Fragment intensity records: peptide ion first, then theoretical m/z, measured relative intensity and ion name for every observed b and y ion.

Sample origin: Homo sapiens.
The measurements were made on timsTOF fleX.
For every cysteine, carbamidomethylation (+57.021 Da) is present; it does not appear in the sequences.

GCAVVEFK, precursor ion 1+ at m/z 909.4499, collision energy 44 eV
388.165 ... 0.776 <b4>
423.224 ... 0.804 <y3>
487.233 ... 0.439 <b5>
522.292 ... 0.299 <y4>
616.276 ... 0.308 <b6>
692.398 ... 1.000 <y6>
763.344 ... 0.598 <b7>

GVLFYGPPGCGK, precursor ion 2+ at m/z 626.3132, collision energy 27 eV
270.181 ... 0.149 <b3>
364.165 ... 0.061 <y3>
417.250 ... 0.169 <b4>
421.186 ... 0.064 <y4>
518.239 ... 0.149 <y5>
580.313 ... 0.177 <b5>
615.292 ... 0.778 <y6>
637.334 ... 0.280 <b6>
672.313 ... 1.000 <y7>
734.387 ... 0.055 <b7>
831.440 ... 0.035 <b8>
835.377 ... 0.818 <y8>
888.461 ... 0.092 <b9>
982.445 ... 0.413 <y9>
1048.492 ... 0.040 <b10>
1095.529 ... 0.099 <y10>
1105.514 ... 0.094 <b11>

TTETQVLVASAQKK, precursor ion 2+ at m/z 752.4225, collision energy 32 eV
433.193 ... 1.000 <b4>
561.336 ... 0.310 <y5>
632.373 ... 0.560 <y6>
660.320 ... 0.690 <b6>
731.441 ... 0.520 <y7>
773.404 ... 0.640 <b7>
844.525 ... 0.250 <y8>
872.472 ... 0.090 <b8>
943.509 ... 0.490 <b9>
943.594 ... 0.820 <y9>
1172.700 ... 0.370 <y11>

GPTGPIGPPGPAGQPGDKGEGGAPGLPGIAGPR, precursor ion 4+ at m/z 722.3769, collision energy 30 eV
329.193 ... 0.341 <y3>
334.198 ... 0.763 <y7++>
400.230 ... 0.437 <y4>
410.203 ... 0.474 <b5>
467.777 ... 0.081 <y10++>
513.314 ... 0.467 <y5>
523.287 ... 0.081 <b6>
570.336 ... 0.533 <y6>
580.309 ... 0.504 <b7>
667.389 ... 1.000 <y7>
780.473 ... 0.467 <y8>
831.436 ... 0.407 <b10>
837.494 ... 0.267 <y9>
851.947 ... 0.556 <y19++>
934.547 ... 0.422 <y10>
976.977 ... 0.333 <b23++>
1054.014 ... 0.444 <b25++>
1110.556 ... 0.926 <b26++>
1184.606 ... 0.067 <b14>
1305.691 ... 0.200 <y15>

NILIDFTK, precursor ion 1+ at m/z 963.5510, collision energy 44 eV
341.218 ... 0.878 <b3>
395.229 ... 0.757 <y3>
454.302 ... 1.000 <b4>
510.256 ... 0.838 <y4>
569.329 ... 0.122 <b5>
623.340 ... 0.648 <y5>
716.398 ... 0.676 <b6>
736.424 ... 0.838 <y6>
817.445 ... 0.729 <b7>

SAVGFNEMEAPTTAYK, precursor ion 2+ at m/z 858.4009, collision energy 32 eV
258.145 ... 0.634 <b3>
310.176 ... 0.359 <y2>
315.166 ... 0.542 <b4>
381.213 ... 0.408 <y3>
462.235 ... 0.451 <b5>
482.261 ... 0.296 <y4>
576.278 ... 0.507 <b6>
680.361 ... 1.000 <y6>
705.320 ... 0.408 <b7>
751.398 ... 0.317 <y7>
836.361 ... 0.556 <b8>
880.441 ... 0.472 <y8>
965.403 ... 0.310 <b9>
1011.482 ... 0.683 <y9>
1036.440 ... 0.218 <b10>
1140.524 ... 0.507 <y10>
1254.567 ... 0.500 <y11>
1401.635 ... 0.169 <y12>
1458.657 ... 0.176 <y13>

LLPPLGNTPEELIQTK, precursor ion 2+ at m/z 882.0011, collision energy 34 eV
534.365 ... 0.112 <b5>
591.386 ... 0.350 <b6>
806.477 ... 1.000 <b8>
1161.615 ... 0.300 <b11>
1439.774 ... 0.525 <y13>

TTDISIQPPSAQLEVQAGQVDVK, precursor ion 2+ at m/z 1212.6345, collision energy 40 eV
318.130 ... 0.571 <b3>
431.214 ... 0.536 <b4>
631.330 ... 0.322 <b6>
716.394 ... 0.643 <y7>
759.388 ... 1.000 <b7>

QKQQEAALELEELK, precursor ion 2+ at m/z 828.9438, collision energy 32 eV
385.219 ... 0.570 <b3>
513.278 ... 0.626 <b4>
518.282 ... 0.346 <y4>
631.366 ... 0.393 <y5>
642.321 ... 0.430 <b5>
713.358 ... 0.365 <b6>
760.409 ... 0.402 <y6>
897.479 ... 0.103 <b8>
944.530 ... 0.103 <y8>
1015.567 ... 1.000 <y9>
1272.668 ... 0.318 <y11>
1400.727 ... 0.607 <y12>

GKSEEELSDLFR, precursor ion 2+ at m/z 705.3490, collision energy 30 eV
435.271 ... 0.837 <y3>
531.241 ... 0.500 <b5>
550.298 ... 0.652 <y4>
637.330 ... 0.815 <y5>
750.414 ... 0.707 <y6>
773.368 ... 0.630 <b7>
879.457 ... 1.000 <y7>
975.427 ... 0.663 <b9>
1008.500 ... 0.435 <y8>
1137.542 ... 0.500 <y9>
1224.574 ... 0.467 <y10>
1235.579 ... 0.293 <b11>

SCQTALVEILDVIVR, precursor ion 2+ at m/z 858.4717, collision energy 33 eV
248.070 ... 0.645 <b2>
274.187 ... 0.446 <y2>
376.129 ... 0.372 <b3>
387.271 ... 0.620 <y3>
477.176 ... 0.818 <b4>
486.340 ... 0.182 <y4>
548.213 ... 0.314 <b5>
601.367 ... 1.000 <y5>
661.297 ... 0.397 <b6>
714.451 ... 0.669 <y6>
760.366 ... 0.595 <b7>
827.535 ... 0.620 <y7>
889.408 ... 0.661 <b8>
956.578 ... 0.322 <y8>
1002.492 ... 0.760 <b9>
1055.646 ... 0.604 <y9>
1115.577 ... 0.380 <b10>
1168.730 ... 0.727 <y10>
1239.767 ... 0.306 <y11>
1340.815 ... 0.190 <y12>
1468.873 ... 0.149 <y13>

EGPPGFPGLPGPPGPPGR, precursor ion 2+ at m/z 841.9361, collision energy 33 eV
585.267 ... 0.968 <b6>
831.447 ... 0.968 <y9>
852.425 ... 0.937 <b9>
944.531 ... 0.397 <y10>
1006.499 ... 0.556 <b11>
1098.605 ... 1.000 <y12>

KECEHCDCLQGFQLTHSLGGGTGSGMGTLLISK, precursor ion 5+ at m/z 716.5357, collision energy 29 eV
431.757 ... 0.353 <y8++>
460.313 ... 0.277 <y4>
573.397 ... 0.397 <y5>
616.728 ... 0.299 <b9++>
674.445 ... 0.317 <y6>
680.758 ... 0.357 <b10++>
731.466 ... 1.000 <y7>
846.832 ... 0.375 <b13++>
862.507 ... 0.188 <y8>
903.374 ... 0.469 <b14++>
919.528 ... 0.183 <y9>
1006.560 ... 0.196 <y10>
1063.582 ... 0.281 <y11>
1208.017 ... 0.223 <b21++>
1232.449 ... 0.205 <b9>
1258.541 ... 0.179 <b22++>
1287.052 ... 0.045 <b23++>

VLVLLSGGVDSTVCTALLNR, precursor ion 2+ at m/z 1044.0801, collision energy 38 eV
289.162 ... 0.438 <y2>
312.228 ... 1.000 <b3>
425.312 ... 0.531 <b4>
538.396 ... 0.200 <b5>
586.367 ... 0.400 <y5>
625.428 ... 0.461 <b6>
682.450 ... 0.423 <b7>
687.415 ... 0.215 <y6>
739.471 ... 0.431 <b8>
838.540 ... 0.477 <b9>
1047.562 ... 0.177 <y9>
1400.745 ... 0.331 <b14>